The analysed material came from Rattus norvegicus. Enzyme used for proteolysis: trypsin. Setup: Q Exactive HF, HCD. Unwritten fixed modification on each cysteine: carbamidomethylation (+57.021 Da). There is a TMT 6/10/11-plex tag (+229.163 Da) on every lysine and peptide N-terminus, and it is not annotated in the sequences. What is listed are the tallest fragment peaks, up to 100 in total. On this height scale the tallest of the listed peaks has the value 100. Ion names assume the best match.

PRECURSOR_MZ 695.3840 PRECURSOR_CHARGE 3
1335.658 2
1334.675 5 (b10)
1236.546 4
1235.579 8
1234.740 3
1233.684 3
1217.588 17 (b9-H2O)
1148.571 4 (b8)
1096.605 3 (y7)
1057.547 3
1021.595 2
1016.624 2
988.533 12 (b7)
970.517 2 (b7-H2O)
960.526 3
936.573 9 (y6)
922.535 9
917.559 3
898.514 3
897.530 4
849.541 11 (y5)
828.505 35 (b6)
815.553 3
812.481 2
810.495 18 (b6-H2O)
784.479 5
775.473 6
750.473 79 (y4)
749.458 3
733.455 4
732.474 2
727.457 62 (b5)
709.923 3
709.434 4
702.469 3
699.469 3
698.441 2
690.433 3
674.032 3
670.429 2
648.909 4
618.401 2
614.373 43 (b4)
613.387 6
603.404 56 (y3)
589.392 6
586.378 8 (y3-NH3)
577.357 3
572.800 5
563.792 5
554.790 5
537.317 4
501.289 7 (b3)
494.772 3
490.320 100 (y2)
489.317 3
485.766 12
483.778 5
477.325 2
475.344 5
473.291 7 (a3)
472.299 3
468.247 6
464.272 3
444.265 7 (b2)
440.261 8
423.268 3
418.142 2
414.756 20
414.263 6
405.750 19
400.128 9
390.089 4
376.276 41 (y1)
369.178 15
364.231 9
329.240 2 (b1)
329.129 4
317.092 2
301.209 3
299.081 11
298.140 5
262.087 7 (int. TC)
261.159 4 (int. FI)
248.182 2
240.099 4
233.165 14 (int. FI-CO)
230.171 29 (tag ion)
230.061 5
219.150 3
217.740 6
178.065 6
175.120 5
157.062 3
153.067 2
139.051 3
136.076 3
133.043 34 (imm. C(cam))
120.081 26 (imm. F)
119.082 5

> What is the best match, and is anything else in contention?
VDGLLTCCSVFINK, 0.99